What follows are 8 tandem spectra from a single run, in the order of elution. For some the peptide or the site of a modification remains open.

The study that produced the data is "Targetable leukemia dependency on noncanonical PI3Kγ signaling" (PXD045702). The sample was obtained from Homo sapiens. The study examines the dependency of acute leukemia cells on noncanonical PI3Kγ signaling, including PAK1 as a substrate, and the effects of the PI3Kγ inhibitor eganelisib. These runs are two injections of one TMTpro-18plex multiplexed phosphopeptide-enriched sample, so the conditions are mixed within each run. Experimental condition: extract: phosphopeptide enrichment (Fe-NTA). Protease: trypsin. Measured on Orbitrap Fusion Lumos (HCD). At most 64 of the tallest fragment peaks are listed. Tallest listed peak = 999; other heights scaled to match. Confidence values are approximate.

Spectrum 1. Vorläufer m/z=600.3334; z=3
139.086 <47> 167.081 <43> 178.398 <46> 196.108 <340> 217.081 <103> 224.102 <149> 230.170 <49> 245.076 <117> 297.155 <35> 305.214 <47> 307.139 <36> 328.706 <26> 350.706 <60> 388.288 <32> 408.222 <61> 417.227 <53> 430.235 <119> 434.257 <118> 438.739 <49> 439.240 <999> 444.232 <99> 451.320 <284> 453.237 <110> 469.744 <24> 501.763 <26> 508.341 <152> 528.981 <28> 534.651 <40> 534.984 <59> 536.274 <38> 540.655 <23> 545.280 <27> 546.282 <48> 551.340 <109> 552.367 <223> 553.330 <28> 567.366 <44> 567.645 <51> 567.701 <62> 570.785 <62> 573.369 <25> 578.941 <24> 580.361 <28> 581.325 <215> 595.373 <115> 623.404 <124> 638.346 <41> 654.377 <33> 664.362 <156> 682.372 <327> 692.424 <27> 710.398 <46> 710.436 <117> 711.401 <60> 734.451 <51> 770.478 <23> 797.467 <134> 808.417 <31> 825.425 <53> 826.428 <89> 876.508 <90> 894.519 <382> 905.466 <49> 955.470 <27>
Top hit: no peptide assigned

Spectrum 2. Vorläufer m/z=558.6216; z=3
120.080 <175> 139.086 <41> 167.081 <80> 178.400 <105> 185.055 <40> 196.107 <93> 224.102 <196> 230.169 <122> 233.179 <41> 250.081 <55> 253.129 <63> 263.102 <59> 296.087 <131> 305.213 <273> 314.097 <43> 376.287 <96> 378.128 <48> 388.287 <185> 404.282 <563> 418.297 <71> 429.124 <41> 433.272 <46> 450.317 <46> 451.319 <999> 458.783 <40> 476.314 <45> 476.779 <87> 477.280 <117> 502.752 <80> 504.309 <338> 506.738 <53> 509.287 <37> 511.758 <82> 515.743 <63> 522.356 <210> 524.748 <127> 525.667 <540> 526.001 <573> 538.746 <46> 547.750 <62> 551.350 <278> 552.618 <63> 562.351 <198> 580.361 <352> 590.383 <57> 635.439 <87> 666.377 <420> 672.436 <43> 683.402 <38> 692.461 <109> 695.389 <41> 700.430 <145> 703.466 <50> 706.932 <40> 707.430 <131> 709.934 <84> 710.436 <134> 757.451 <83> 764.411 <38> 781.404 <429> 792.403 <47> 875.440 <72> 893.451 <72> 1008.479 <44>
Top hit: (tmtpro)-VFDDES(-h2o)DEK(tmtpro)
Assignment confidence: highly likely, 85%
Could also be: other - less likely, 15%
Elemental formula: C61[13C]14H114N12[15N]4O26 | Precursor mass error: -0.7 ppm | From protein: 17S U2 SnRNP complex component HTATSF1 (HTATSF1, O43719) | Order not fixed by the main ion series: none
Annotation:
| m/z | ion |
|---|---|
| 451.319 | y1 |
| 580.361 | y2 |
| 695.389 | y3 |
| 764.411 | y4 |
| 893.451 | y5 |
| 1008.479 | y6 |
| 404.282 | b1 |
| 551.350 | b2 |
| 666.377 | b3 |
| 781.404 | b4 |
| 562.351 | y2-H2O |
| 875.440 | y5-H2O |
| 376.287 | a1 |
| 552.618 | p-H2O+++ |
| 185.055 | internal S(-h2o)D |
| 263.102 | internal FD |
| 296.087 | internal DES(-h2o)-H2O |
| 314.097 | internal DES(-h2o) |
| 378.128 | internal FDD |
| 429.124 | internal DDES(-h2o) |
| 120.080 | Imm-F |
| 305.213 | tag ion |

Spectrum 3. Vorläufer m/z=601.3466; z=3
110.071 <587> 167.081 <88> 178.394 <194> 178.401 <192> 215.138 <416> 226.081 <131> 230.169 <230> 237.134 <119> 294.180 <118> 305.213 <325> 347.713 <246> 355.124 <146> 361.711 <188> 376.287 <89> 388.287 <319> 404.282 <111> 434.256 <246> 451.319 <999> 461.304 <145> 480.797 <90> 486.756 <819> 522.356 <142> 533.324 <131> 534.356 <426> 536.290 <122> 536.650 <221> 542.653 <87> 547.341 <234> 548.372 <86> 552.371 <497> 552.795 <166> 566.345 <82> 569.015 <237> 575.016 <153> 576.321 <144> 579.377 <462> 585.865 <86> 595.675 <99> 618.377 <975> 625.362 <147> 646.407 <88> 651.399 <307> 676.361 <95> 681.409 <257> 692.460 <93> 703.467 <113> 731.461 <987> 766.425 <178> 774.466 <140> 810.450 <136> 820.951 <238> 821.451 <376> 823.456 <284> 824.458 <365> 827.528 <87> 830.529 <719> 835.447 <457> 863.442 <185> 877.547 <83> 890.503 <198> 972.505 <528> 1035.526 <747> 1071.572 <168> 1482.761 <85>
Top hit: (tmtpro)-EIAIVHS(-h2o)DAEK(tmtpro)
Assignment confidence: highly likely, 90%
Could also be: none
Elemental formula: C68[13C]14H134N16[15N]4O24 | Precursor mass error: -2.8 ppm | From protein: Pinin (PNN, Q9H307) | Order not fixed by the main ion series: A9-E10
Annotation:
| m/z | ion |
|---|---|
| 451.319 | y1 |
| 651.399 | y3 |
| 766.425 | y4 |
| 835.447 | y5 |
| 972.505 | y6 |
| 486.756 | y6++ |
| 1071.572 | y7 |
| 536.290 | y7++ |
| 434.256 | b1 |
| 547.341 | b2 |
| 618.377 | b3 |
| 731.461 | b4 |
| 830.529 | b5 |
| 576.321 | b8++ |
| 676.361 | b10++ |
| 703.467 | a4 |
| 595.675 | p-NH3+++ |
| 237.134 | internal VH |
| 110.071 | Imm-H |
| 305.213 | tag ion |

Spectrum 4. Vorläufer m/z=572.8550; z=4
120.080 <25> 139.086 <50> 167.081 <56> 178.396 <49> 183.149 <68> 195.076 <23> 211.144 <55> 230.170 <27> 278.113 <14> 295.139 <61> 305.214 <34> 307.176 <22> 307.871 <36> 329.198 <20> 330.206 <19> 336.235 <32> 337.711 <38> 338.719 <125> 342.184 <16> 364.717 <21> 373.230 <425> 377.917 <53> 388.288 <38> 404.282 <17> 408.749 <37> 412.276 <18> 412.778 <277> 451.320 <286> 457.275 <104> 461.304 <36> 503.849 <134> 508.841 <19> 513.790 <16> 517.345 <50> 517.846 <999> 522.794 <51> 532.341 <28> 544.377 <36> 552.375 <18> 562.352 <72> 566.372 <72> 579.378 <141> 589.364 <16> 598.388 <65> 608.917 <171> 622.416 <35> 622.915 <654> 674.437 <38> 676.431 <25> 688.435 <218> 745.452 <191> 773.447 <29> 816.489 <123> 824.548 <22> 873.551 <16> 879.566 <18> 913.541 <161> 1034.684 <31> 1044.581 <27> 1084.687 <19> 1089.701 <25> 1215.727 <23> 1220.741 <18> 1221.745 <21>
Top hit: (tmtpro)-SK(tmtpro)PIPIMPAS(-h2o)PQK(tmtpro)
Assignment confidence: highly likely, 90%
Could also be: none
Elemental formula: C87[13C]21H181N19[15N]6O25S | Precursor mass error: +0.0 ppm | From protein: Dynamin-1-like protein (DNM1L, O00429) | Order not fixed by the main ion series: S1-K2
Annotation:
| m/z | ion |
|---|---|
| 451.320 | y1 |
| 579.378 | y2 |
| 676.431 | y3 |
| 338.719 | y3++ |
| 745.452 | y4 |
| 373.230 | y4++ |
| 816.489 | y5 |
| 408.749 | y5++ |
| 913.541 | y6 |
| 457.275 | y6++ |
| 1044.581 | y7 |
| 522.794 | y7++ |
| 824.548 | b2 |
| 412.778 | b2++ |
| 461.304 | b3++ |
| 1034.684 | b4 |
| 517.846 | b4++ |
| 566.372 | b5++ |
| 622.915 | b6++ |
| 688.435 | b7++ |
| 562.352 | y2-NH3 |
| 330.206 | y3-NH3++ |
| 364.717 | y4-NH3++ |
| 513.790 | y7-H2O++ |
| 508.841 | b4-H2O++ |
| 139.086 | internal S(-h2o)P-CO |
| 167.081 | internal S(-h2o)P |
| 183.149 | internal PI-CO |
| 211.144 | internal PI |
| 295.139 | internal S(-h2o)PQ |
| 342.184 | internal PIM |
| 305.214 | tag ion |

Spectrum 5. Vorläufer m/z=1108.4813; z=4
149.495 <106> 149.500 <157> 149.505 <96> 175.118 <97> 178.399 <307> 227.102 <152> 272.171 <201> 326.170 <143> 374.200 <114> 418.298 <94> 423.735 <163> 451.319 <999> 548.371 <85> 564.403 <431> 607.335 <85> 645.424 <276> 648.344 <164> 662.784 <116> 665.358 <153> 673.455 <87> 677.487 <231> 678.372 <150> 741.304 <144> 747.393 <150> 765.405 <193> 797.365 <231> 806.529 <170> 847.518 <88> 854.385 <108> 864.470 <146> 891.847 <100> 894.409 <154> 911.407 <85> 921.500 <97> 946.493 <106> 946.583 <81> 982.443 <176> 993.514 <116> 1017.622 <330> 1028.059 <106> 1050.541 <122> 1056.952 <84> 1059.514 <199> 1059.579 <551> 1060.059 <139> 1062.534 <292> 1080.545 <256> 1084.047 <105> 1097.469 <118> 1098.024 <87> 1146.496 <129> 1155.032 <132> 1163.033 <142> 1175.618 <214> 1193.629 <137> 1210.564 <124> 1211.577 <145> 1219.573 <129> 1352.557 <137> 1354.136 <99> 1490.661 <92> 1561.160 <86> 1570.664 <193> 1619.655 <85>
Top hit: (tmtpro)-SQSASVESIPEVLEEC(cam)TS(ph)PADHSDSASVHDMDYVNPR isolated at M+1
Assignment confidence: more likely than not, 80%
Could also be: (tmtpro)-SQSASVESIPEVLEEC(cam)T(ph)SPADHSDSASVHDMDYVNPR isolated at M+1 - less likely, 5%; other - less likely, 15%
These differ only in where the modification sits.
From protein: Golgi-specific brefeldin A-resistance guanine nucleotide exchange factor 1 (GBF1, Q92538)
Annotation (top candidate):
| m/z | ion |
|---|---|
| 175.118 | y1 |
| 272.171 | y2 |
| 648.344 | y5 |
| 894.409 | y7 |
| 1146.496 | y9 |
| 1490.661 | y13 |
| 1056.952 | y19++ |
| 607.335 | b3 |
| 678.372 | b4 |
| 765.405 | b5 |
| 864.470 | b6 |
| 993.514 | b7 |
| 1080.545 | b8 |
| 1193.629 | b9 |
| 747.393 | b5-H2O |
| 1062.534 | b8-H2O |
| 1175.618 | b9-H2O |
| 326.170 | internal PEV |

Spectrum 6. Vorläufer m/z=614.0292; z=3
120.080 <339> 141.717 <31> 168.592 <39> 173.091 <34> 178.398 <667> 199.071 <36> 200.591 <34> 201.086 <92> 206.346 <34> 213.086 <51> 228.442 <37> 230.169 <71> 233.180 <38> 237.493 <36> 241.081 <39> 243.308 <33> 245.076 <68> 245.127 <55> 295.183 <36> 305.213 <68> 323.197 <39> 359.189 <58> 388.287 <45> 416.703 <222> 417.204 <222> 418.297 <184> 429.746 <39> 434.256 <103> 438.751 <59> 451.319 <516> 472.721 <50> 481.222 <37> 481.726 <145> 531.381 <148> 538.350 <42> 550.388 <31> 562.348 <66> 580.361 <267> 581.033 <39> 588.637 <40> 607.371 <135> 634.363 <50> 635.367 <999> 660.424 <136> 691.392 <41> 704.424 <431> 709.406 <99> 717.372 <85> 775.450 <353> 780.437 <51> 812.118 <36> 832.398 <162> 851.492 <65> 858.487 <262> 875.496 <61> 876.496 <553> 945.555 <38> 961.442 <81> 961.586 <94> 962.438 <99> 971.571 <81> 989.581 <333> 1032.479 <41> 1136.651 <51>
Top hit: (tmtpro)-LLEDTLFPS(-h2o)SK(tmtpro)
Assignment confidence: highly likely, 90%
Could also be: none
Elemental formula: C73[13C]14H140N14[15N]4O24 | Precursor mass error: +1.0 ppm | From protein: Chromosome alignment-maintaining phosphoprotein 1 (CHAMP1, Q96JM3) | Order not fixed by the main ion series: none
Annotation:
| m/z | ion |
|---|---|
| 451.319 | y1 |
| 538.350 | y2 |
| 607.371 | y3 |
| 704.424 | y4 |
| 851.492 | y5 |
| 418.297 | b1 |
| 531.381 | b2 |
| 660.424 | b3 |
| 775.450 | b4 |
| 876.496 | b5 |
| 989.581 | b6 |
| 1136.651 | b7 |
| 295.183 | y3-H2O++ |
| 858.487 | b5-H2O |
| 971.571 | b6-H2O |
| 961.586 | a6 |
| 245.076 | internal ED |
| 245.127 | internal FP |
| 120.080 | Imm-F |
| 305.213 | tag ion |

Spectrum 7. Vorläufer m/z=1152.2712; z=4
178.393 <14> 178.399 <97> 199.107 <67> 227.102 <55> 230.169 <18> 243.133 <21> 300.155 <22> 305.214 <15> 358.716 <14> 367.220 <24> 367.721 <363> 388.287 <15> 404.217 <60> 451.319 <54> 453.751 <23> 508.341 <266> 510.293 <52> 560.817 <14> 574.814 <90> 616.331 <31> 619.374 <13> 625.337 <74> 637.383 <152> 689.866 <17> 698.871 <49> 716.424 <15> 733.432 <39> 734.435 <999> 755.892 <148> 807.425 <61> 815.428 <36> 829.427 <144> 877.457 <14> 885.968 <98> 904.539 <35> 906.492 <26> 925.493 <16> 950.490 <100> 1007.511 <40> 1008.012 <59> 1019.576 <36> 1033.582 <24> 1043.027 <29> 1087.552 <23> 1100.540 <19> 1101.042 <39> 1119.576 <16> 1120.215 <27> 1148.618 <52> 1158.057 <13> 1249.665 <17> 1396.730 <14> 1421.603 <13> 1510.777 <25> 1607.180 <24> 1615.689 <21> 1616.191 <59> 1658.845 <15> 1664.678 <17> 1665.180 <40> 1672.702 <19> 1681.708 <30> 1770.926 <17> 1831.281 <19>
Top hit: (tmtpro)-RSSGDVLETFNFLENADDS(ph)DEDEENDMIEGIPEGK(tmtpro) isolated at M+1
Assignment confidence: highly likely, 85%
Could also be: (tmtpro)-RSSGDVLETFNFLENADDS(ph)DEDEEN(deam)DMIEGIPEGK(tmtpro) - less likely, 10%
Either deamidation, or the instrument picked a heavier isotope.
Elemental formula: C178[13C]14H297N44[15N]4O78PS | From protein: Striatin-3 (STRN3, Q13033) | Order not fixed by the main ion series: R1-D5, S19-N25, M27-I28, G30-I31
Annotation (top candidate):
| m/z | ion |
|---|---|
| 451.319 | y1 |
| 508.341 | y2 |
| 637.383 | y3 |
| 734.435 | y4 |
| 367.721 | y4++ |
| 904.539 | y6 |
| 1033.582 | y7 |
| 807.425 | b5 |
| 404.217 | b5++ |
| 906.492 | b6 |
| 453.751 | b6++ |
| 1019.576 | b7 |
| 510.293 | b7++ |
| 1148.618 | b8 |
| 574.814 | b8++ |
| 1249.665 | b9 |
| 625.337 | b9++ |
| 1396.730 | b10 |
| 698.871 | b10++ |
| 1510.777 | b11 |
| 755.892 | b11++ |
| 829.427 | b12++ |
| 1770.926 | b13 |
| 885.968 | b13++ |
| 950.490 | b14++ |
| 1007.511 | b15++ |
| 1043.027 | b16++ |
| 1100.540 | b17++ |
| 1158.057 | b18++ |
| 1607.180 | b25++ |
| 1664.678 | b26++ |
| 619.374 | y3-H2O |
| 716.424 | y4-H2O |
| 358.716 | y4-H2O++ |
| 616.331 | b9-H2O++ |
| 689.866 | b10-H2O++ |
| 877.457 | b13-NH3++ |
| 1615.689 | b26-H3PO4++ |
| 199.107 | internal PE-CO |
| 227.102 | internal PE |
| 243.133 | internal LE |
| 300.155 | internal IEG |
| 305.214 | tag ion |
| 1008.012 | b15++ 13C |
| 1101.042 | b17++ 13C |
| 1616.191 | b26-H3PO4++ 13C |
| 1665.180 | b26++ 13C |

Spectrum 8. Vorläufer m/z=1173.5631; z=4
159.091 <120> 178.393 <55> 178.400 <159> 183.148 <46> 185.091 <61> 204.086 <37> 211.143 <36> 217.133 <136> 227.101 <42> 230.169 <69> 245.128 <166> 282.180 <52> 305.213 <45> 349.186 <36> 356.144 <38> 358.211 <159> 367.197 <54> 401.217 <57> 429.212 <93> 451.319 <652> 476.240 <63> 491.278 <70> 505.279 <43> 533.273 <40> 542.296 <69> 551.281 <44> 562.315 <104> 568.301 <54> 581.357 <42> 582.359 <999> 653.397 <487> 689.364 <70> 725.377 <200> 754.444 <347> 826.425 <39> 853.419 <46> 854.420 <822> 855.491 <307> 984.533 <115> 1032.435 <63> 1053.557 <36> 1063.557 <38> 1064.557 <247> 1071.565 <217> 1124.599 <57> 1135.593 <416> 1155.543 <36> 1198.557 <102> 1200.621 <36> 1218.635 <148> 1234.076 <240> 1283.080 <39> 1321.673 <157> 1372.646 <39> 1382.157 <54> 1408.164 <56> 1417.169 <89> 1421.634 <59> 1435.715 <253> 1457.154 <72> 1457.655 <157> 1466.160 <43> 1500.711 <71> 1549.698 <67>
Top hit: (tmtpro)-GEAYEPLAWNPEES(ph)TGGPHSAPPTAPSPFLFSETTAMK(tmtpro) isolated at M+1
Assignment confidence: about even, 55%
Could also be: (tmtpro)-GEAYEPLAWNPEEST(ph)GGPHSAPPTAPSPFLFSETTAMK(tmtpro) isolated at M+1 - less likely, 25%; (tmtpro)-GEAYEPLAWNPEESTGGPHS(ph)APPTAPSPFLFSETTAMK(tmtpro) isolated at M+1 - less likely, 20%
These differ only in where the modification sits.
From protein: Tumor necrosis factor alpha-induced protein 3 (TNFAIP3, P21580)
Annotation (top candidate):
| m/z | ion |
|---|---|
| 451.319 | y1 |
| 582.359 | y2 |
| 653.397 | y3 |
| 754.444 | y4 |
| 855.491 | y5 |
| 984.533 | y6 |
| 1071.565 | y7 |
| 1218.635 | y8 |
| 1063.557 | y17++ |
| 491.278 | b2 |
| 562.315 | b3 |
| 725.377 | b4 |
| 854.420 | b5 |
| 1064.557 | b7 |
| 1135.593 | b8 |
| 1321.673 | b9 |
| 1435.715 | b10 |
| 1466.160 | b25++ |
| 1053.557 | y7-H2O |
| 1200.621 | y8-H2O |
| 1198.557 | b20-H3PO4++ |
| 1234.076 | b21-H3PO4++ |
| 1421.634 | b24-H2O++ |
| 1417.169 | b25-H3PO4++ |
| 1457.154 | b25-H2O++ |
| 1457.655 | b25-NH3++ |
| 1549.698 | b27-NH3++ |
| 826.425 | a5 |
| 183.148 | internal PL-CO |
| 185.091 | internal PS |
| 211.143 | internal PL |
| 217.133 | internal PF-CO |
| 227.101 | internal EP |
| 245.128 | internal PF |
| 282.180 | internal PLA |
| 356.144 | internal PEE |
| 358.211 | internal PFL |
| 367.197 | internal APPT |
| 429.212 | internal PSPF |
| 505.279 | internal PFLF |
| 542.296 | internal PSPFL |
| 551.281 | internal PPTAPS |
| 689.364 | internal PSPFLF |
| 159.091 | Imm-W |
| 305.213 | tag ion |